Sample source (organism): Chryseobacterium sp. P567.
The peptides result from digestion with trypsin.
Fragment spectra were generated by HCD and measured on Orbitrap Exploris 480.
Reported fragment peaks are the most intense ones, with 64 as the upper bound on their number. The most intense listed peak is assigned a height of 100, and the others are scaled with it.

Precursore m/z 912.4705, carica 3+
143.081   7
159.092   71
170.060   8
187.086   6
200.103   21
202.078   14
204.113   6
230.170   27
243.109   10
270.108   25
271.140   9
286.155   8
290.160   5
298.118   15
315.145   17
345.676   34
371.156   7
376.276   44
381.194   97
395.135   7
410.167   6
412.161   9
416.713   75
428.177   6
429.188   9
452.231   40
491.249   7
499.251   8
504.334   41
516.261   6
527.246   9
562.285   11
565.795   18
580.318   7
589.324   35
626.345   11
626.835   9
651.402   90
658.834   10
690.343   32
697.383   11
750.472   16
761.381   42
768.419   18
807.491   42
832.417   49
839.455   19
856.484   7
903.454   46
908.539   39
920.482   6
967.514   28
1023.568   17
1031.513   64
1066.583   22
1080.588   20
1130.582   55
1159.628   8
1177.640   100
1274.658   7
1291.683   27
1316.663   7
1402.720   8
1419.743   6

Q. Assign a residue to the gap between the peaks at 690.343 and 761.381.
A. The separation is 71.038, consistent with alanine (A) at residue mass 71.037.

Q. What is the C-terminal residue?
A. K, lysine.

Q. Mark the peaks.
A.
| m/z | ion |
|---|---|
| 376.276 | y1 |
| 504.334 | y2 |
| 651.402 | y3 |
| 750.472 | y4 |
| 807.491 | y5 |
| 908.539 | y6 |
| 1023.568 | y7 |
| 1080.588 | y8 |
| 1177.640 | y9 |
| 589.324 | y9^2+ |
| 1291.683 | y10 |
| 1419.743 | y11 |
| 491.249 | b2 |
| 562.285 | b3 |
| 690.343 | b4 |
| 761.381 | b5 |
| 832.417 | b6 |
| 903.454 | b7 |
| 1031.513 | b8 |
| 1130.582 | b9 |
| 1316.663 | b10 |
| 1159.628 | y9-H2O |
| 580.318 | y9-H2O^2+ |
| 1274.658 | y10-NH3 |
| 1402.720 | y11-NH3 |
| 626.345 | b4-CH4SO |
| 697.383 | b5-CH4SO |
| 768.419 | b6-CH4SO |
| 839.455 | b7-CH4SO |
| 967.514 | b8-CH4SO |
| 1066.583 | b9-CH4SO |
| 143.081 | int. AA |
| 200.103 | int. AQ |
| 243.109 | int. QN |
| 270.108 | int. PGD |
| 271.140 | int. AQA |
| 286.155 | int. VW |
| 315.145 | int. WQ |
| 371.156 | int. PGDT |
| 428.177 | int. PGDTG |
| 429.188 | int. WQN |
| 527.246 | int. PGDTGV |
| 159.092 | immonium W |
| 230.170 | cleaved tag |

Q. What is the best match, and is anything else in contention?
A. [TMT6plex]-NM[Oxidation]AQAAAQVWQNPGDTGVFQK[TMT6plex] (prob. 0.99)

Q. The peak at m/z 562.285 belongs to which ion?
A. That's b3 at m/z 562.285, in other words the first 3 residues (NMA), charge 1+.